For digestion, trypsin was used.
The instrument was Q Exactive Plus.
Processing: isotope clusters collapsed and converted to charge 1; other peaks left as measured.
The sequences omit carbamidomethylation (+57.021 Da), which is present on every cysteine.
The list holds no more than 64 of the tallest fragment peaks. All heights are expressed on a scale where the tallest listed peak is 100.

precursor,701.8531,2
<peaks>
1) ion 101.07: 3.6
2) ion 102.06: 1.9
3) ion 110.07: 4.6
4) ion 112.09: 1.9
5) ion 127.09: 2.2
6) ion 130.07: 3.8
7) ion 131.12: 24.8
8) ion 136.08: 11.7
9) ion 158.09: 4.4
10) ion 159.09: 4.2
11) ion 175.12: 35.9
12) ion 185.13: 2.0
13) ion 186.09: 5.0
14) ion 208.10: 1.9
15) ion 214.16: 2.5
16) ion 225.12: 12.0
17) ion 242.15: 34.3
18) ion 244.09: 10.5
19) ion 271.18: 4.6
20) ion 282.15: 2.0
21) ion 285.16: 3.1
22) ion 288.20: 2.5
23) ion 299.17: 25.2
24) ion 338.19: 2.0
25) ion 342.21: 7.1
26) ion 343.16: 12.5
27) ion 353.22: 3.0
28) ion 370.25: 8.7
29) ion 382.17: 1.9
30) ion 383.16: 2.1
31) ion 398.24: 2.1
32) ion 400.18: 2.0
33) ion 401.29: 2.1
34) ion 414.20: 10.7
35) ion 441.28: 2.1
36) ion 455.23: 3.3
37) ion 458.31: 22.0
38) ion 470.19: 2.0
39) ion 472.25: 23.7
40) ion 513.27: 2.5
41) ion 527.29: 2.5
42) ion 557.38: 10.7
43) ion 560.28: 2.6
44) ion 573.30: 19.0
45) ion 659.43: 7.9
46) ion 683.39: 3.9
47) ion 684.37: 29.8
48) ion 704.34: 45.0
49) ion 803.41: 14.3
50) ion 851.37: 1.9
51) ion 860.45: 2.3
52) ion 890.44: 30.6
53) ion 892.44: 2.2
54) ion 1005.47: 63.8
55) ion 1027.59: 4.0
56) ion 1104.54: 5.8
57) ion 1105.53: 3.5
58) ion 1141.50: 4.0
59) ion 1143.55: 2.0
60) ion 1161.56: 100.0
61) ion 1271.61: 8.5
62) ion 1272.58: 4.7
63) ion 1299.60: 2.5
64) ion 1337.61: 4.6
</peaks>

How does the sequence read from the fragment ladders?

Charge 2+ and m/z 701.8531 put the neutral mass of the precursor at 1401.692 Da.

Start at 19.018 (water plus a proton) and follow the y series from the C-terminus:
y1 175.12: +156.10 = R
y 472.25: +297.13 = a gap that this step does not resolve
y 573.30: +101.05 = T
y 704.34: +131.04 = M
y 803.41: +99.07 = V
y 890.44: +87.03 = S
y 1005.47: +115.03 = D
y 1104.54: +99.07 = V
y 1161.56: +57.02 = G
The whole peptide (MH+) lies 241.14 above the last y ion, matching maybe L/I + Q; order not shown

Starting from a proton (1.007), the b series reads from the N-terminus:
b2 242.15: +241.14 = maybe L/I + Q; order not shown
b3 299.17: +57.02 = G
b4 398.24: +99.07 = V
b5 513.27: +115.03 = D

The steps fix <241.14>GVDSVMT<297.13>R, where a mass stands for residues that they leave open.

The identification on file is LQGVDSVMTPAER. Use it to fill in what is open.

241.14: LQ, 241.143 by calculation
297.13: PAE, 297.132 by calculation
Total: 1401.692 Da calculated, 1401.692 Da from the precursor.

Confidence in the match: very strong
What each peak is: y1 = 175.12 | y4 = 472.25 | y5 = 573.30 | y6 = 704.34 | y7 = 803.41 | y8 = 890.44 | y9 = 1005.47 | y10 = 1104.54 | y11 = 1161.56 | b2 = 242.15 | b3 = 299.17 | b4 = 398.24 | b5 = 513.27 | y1-17 = 158.09 | y4-17 = 455.23 | y11-18 = 1143.55 | y12-18 = 1271.61 | b2-17 = 225.12 | b3-17 = 282.15 | a2 = 214.16 | a3 = 271.18 | a4 = 370.25 | internal QG = 186.09 | internal QGV = 285.16 | internal QGVD = 400.18 | imm(Q) = 101.07 | imm(E) = 102.06 | imm(R-17) = 112.09